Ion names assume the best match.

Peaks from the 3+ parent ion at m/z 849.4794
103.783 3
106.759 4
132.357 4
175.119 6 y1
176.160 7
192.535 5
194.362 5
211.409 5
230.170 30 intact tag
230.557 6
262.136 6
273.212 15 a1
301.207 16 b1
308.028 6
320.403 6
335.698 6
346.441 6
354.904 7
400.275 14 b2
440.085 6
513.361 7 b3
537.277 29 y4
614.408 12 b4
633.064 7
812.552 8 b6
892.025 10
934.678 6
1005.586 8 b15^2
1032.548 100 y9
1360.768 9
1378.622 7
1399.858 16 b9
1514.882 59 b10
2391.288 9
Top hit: (+229.16)-AVLTVVK(+229.16)DDDPGILDQFSR
Estimated probability: 0.99
Modifications: a TMT 6/10/11-plex tag on the N-terminus and a TMT 6/10/11-plex tag on K7
Precursor mass error: +0.2 ppm
Bond coverage: 9 of 18
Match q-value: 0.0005
Precursor neutral mass: 2545.416 Da

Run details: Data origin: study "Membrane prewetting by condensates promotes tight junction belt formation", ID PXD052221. Sample: Canis lupus familiaris. Conditions of this sample: strain: MDCK-II. For digestion, trypsin was used. Source instrument: Orbitrap Fusion Lumos.